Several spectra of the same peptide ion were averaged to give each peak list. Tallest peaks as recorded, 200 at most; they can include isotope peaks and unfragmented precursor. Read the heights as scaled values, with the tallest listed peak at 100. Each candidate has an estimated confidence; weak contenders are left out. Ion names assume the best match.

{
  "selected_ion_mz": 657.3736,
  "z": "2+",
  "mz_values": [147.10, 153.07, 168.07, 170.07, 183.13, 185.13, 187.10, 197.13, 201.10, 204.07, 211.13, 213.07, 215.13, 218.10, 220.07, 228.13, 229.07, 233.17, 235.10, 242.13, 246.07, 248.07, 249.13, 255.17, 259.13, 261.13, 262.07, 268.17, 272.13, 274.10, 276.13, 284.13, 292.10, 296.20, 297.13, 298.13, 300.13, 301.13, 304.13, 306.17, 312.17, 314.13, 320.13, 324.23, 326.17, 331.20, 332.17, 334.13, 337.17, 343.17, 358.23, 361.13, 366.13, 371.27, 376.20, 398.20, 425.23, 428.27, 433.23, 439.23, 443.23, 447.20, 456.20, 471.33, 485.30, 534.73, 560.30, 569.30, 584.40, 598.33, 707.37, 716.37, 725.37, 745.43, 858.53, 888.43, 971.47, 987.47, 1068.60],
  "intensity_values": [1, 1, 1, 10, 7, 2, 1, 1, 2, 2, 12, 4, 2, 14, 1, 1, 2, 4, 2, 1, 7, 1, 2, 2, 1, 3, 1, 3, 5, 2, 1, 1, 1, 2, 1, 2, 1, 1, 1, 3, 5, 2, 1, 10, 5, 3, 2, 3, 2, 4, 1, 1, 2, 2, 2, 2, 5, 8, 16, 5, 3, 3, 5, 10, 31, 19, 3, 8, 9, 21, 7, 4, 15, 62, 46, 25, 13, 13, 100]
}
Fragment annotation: [(272.13, "y2"), (371.27, "y3"), (428.27, "y4"), (485.30, "y5"), (598.33, "y6"), (745.43, "y7"), (858.53, "y8"), (971.47, "y9"), (1068.60, "y10"), (534.73, "y10^2"), (246.07, "b2"), (343.17, "b3"), (456.20, "b4"), (569.30, "b5"), (716.37, "b6"), (326.17, "b3-NH3"), (439.23, "b4-NH3"), (218.10, "a2")]
Shortlist: {"NMPLIFIGGVPR": "99%"}
Modifications: none; Elemental formula: C61H100N16O14S; Bond coverage: 9 of 11; Species: Rattus norvegicus; Residues the ladder does not order: N1-M2, P11-R12

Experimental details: In terms of species, the sample is from Rattus norvegicus. The experiment used CID for fragmentation. MS2 resolution: low (0.5 m/z tolerance).